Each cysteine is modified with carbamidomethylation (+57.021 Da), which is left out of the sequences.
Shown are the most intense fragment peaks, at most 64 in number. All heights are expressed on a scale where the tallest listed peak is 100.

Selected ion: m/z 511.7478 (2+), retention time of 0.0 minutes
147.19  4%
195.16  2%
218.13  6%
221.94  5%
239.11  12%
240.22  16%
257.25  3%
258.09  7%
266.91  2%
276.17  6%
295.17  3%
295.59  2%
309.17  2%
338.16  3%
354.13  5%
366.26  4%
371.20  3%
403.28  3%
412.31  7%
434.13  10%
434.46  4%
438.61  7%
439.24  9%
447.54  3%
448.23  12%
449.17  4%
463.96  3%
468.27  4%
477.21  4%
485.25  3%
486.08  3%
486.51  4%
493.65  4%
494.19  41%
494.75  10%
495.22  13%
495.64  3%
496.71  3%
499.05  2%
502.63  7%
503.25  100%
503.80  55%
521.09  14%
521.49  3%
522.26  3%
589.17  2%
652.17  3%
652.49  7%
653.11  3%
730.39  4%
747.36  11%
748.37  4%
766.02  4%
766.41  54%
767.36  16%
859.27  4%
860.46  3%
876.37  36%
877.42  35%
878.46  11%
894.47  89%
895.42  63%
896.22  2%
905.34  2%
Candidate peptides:
* KQNMSSAEK 0.99
Chemical formula: C40H71N13O16S
Explained intensity: 46%
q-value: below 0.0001
Order not fixed by the main ion series: S6-A7
Assignments: 147.19: y1, 239.11: b2-H2O, 240.22: b2-NH3, 257.25: b2, 258.09: y2-H2O, 276.17: y2, 354.13: b3-NH3, 371.20: b3, 434.13: y4, 485.25: b4-NH3, 521.09: y5, 589.17: b5, 730.39: b7-NH3, 747.36: b7, 766.41: y7, 767.36: y7 13C, 876.37: b8, 894.47: y8, 895.42: y8 13C

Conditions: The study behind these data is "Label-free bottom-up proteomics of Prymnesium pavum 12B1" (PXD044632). This sample is of Prymnesium parvum origin. Experimental condition: strain: 12B1; material: lyophilized cell pellet; extract: tryptic peptides (urea/SDS lysate). Digestion enzyme: trypsin. The instrument was Orbitrap Fusion, and the fragmentation method was CID. Expect fragment mass errors of up to 0.5 m/z.